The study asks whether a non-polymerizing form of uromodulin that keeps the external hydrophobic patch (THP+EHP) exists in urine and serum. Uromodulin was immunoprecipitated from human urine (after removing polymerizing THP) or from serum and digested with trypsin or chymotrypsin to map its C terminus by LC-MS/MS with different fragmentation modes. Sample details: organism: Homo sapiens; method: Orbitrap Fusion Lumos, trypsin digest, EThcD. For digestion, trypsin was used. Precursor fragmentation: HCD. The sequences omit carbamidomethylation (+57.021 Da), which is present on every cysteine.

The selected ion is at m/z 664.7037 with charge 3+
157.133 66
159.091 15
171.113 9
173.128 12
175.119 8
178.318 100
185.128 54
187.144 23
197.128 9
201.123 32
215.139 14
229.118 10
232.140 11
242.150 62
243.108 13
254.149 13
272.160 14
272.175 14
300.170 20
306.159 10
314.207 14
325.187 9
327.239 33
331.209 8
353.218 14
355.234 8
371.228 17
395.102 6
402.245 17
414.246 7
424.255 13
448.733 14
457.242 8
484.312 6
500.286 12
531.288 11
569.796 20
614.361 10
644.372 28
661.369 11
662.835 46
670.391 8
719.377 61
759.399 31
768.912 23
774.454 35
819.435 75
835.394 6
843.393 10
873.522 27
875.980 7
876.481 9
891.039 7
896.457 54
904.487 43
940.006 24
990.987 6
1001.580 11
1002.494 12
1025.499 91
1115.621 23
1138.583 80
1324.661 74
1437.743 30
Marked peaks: y1 175.12, y2 232.14, y3 331.21, y4 402.25, y5 531.29, y6 644.37, y7 759.40, y8 896.46, y8^2 448.73, y9 1025.50, y10 1138.58, y10^2 569.80, y11 1324.66, y11^2 662.84, y12 1437.74, y12^2 719.38, y13^2 768.91, y14^2 819.44, y15^2 875.98, y16^2 904.49, y17^2 940.01, b2 185.13, b3 242.15, b4 355.23, a2 157.13, a4 327.24, internal GI 171.11, internal TV-CO 173.13, internal TV 201.12, internal DL 229.12, internal GIT-H2O 254.15, internal GIT 272.16, internal LW-CO 272.18, internal LW 300.17, internal ITV 314.21, internal GITV 371.23, internal TVLW 500.29, immonium W 159.09, y15^2 13C 876.48
ID: LAGITVLWIEHDLEAVGR (prob. 99%)
Precursor error: +2.6 ppm
Explained intensity: 75%
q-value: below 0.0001
Neutral mass: 1991.089 Da
Likely interfering peptide: TLNQVIELLMR, 2+, precursor 665.38. Ions: b2 215.14, y2 306.16, b4 457.24, y5 661.37, y6 774.45, y7 873.52, y8 1001.58, y9 1115.62